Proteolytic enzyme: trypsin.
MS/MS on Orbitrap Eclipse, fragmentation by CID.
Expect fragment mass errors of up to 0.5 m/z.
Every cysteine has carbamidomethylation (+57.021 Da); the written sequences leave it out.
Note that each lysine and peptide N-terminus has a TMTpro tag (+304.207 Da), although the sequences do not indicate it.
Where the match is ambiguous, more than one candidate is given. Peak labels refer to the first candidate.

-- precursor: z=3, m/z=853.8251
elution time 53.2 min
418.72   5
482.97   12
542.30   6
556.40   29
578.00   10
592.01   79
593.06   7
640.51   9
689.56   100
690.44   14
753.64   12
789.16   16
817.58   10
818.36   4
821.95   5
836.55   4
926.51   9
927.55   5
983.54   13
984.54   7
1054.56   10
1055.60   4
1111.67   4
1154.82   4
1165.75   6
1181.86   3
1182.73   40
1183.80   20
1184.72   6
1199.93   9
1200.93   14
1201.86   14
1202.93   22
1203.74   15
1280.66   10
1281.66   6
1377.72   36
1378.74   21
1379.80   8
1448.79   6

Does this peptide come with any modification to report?
None.

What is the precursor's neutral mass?
The neutral mass is 2558.453 Da, from (m/z − 1.00728) × 3.

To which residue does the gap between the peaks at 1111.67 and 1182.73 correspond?
Observed difference: 71.06. Matching residue: alanine (A). Residue mass: 71.04.

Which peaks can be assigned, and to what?
- 689.56: y14 2+
- 592.01: b5 2+
- 1182.73: b5
- 1377.72: y14
- 556.40: b4 2+
- 1378.74: y14 isotope
- 1183.80: b5 isotope
- 789.16: b9 2+
- 983.54: y10
- 753.64: b8 2+
- 482.97: b3 2+
- 1280.66: y13
- 1054.56: y11
- 817.58: b10 2+
- 640.51: b6 2+
- 926.51: y9
- 984.54: y10 isotope
- 1281.66: y13 isotope
- 1448.79: y15
- 1165.75: b5-NH3
- 418.72: b2 2+
- 927.55: y9 isotope
- 1055.60: y11 isotope
- 836.55: b2
- 1111.67: b4
- 1154.82: a5

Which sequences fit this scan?
KVQFAPPEAGPGPSAQTIR
Match confidence: 99%

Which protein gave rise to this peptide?
Arrestin-C (ARR3, P36575), residues 167 to 185.

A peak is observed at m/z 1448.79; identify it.
The identity of the m/z 1448.79 peak is y15: the last 15 residues (APPEAGPGPSAQTIR), charge 1+.

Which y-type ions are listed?
y9, y10, y11, y13, y14 and y15.

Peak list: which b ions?
b2, b3, b4, b5, b6, b8, b9 and b10.